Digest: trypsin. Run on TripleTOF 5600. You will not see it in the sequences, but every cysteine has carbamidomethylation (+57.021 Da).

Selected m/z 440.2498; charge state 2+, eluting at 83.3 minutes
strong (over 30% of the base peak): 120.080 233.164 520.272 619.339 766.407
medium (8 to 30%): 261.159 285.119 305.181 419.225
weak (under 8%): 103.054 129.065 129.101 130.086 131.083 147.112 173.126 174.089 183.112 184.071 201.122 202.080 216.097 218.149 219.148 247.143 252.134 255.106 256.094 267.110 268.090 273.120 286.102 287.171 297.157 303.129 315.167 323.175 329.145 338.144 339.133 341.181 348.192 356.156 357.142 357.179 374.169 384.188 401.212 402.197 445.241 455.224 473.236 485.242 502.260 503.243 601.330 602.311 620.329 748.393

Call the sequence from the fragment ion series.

The precursor ion at m/z 440.2498 carries charge 2+, so its neutral mass is 878.485 Da.

Start at 19.018 (water plus a proton) and follow the y series from the C-terminus:
y1 147.112: +128.094 = K
y2 218.149: +71.037 = A
y3 305.181: +87.032 = S
y4 419.225: +114.044 = N
y5 520.272: +101.047 = T
y6 619.339: +99.067 = V
y7 766.407: +147.068 = F
Delta (MH+ - last y): 113.09 = L/I

IFVTNSAK matches; calculated mass 878.486 Da. These steps cannot tell L from I.

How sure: secure, 99%
Explained peaks: 120.080 F immonium; 129.101 y1-H2O; 130.086 y1-NH3; 147.112 y1; 184.071 int. NS-H2O; 201.122 y2-NH3; 202.080 int. NS; 216.097 int. TN; 218.149 y2; 219.148 int. FV-CO; 233.164 a2; 247.143 int. FV; 255.106 int. NSA-H2O; 261.159 b2; 273.120 int. NSA; 285.119 int. TNS-H2O; 287.171 y3-H2O; 297.157 int. VTN-H2O; 303.129 int. TNS; 305.181 y3; 315.167 int. VTN; 348.192 int. FVT; 374.169 int. TNSA; 401.212 y4-H2O; 402.197 y4-NH3; 419.225 y4; 502.260 y5-H2O; 503.243 y5-NH3; 520.272 y5; 601.330 y6-H2O; 602.311 y6-NH3; 619.339 y6; 748.393 y7-H2O; 766.407 y7